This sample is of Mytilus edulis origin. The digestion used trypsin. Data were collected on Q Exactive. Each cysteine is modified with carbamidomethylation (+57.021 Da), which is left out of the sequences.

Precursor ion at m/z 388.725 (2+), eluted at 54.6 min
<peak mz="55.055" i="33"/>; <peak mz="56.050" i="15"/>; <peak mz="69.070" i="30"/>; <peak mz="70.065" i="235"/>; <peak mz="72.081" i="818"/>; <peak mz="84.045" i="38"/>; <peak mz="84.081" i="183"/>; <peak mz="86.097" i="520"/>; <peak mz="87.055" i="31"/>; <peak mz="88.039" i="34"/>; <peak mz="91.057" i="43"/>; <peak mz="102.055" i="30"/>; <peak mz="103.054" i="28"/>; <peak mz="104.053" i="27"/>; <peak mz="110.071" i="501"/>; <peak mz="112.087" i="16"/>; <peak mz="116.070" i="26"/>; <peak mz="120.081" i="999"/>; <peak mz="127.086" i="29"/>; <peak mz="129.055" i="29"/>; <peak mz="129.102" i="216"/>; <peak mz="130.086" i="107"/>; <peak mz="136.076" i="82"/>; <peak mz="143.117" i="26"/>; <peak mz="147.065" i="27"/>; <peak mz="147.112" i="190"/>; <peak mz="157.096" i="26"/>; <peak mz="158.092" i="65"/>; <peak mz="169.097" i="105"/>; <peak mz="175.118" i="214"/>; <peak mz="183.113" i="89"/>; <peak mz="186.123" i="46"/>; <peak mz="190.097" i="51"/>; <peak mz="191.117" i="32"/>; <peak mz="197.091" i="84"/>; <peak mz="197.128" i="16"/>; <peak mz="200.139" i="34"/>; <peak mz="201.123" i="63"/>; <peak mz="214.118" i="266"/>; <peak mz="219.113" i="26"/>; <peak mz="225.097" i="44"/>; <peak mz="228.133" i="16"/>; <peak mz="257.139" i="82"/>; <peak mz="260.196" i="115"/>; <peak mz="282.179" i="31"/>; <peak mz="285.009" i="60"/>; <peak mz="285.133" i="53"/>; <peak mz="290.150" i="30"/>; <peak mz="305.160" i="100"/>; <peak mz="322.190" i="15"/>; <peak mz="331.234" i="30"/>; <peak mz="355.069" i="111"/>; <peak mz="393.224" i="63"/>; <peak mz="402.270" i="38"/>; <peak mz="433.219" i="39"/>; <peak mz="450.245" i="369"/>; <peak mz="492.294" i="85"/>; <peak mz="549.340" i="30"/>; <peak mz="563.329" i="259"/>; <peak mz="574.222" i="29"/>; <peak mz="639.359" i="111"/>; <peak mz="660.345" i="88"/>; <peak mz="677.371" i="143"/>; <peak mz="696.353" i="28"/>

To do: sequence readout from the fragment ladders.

The uncharged mass of the precursor at m/z 388.725 (2+) is 775.435 Da.

The y-ion series, read from the C-terminus, with a start of 19.018 (water plus a proton):
y1 175.118: +156.100 = R
y2 322.190: +147.072 = F
y3 393.224: +71.034 = A
y4 450.245: +57.021 = G
y5 563.329: +113.084 = L/I
y6 677.371: +114.042 = N
From the end of the y ladder to the whole peptide (MH+): 99.07 = V

Peptide match VNIGAFR; calc. mass 775.434 Da. Telling L from I takes more than these masses.

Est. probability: 0.99
Matched peaks:
imm(F): 120.081
imm(V): 72.081
imm(L/I): 86.097
y(4): 450.245
b(2): 214.118
y(5): 563.329
y(1): 175.118
y(6): 677.371
y(2)-17: 305.160
y(6)-17: 660.345
b(2)-17: 197.091
y(1)-17: 158.092
y(3): 393.224
a(2): 186.123
y(4)-17: 433.219
internal NI-28: 200.139
internal AF-28: 191.117
imm(N): 87.055
internal AF: 219.113
imm(R-17): 112.087
internal NI: 228.133
y(2): 322.190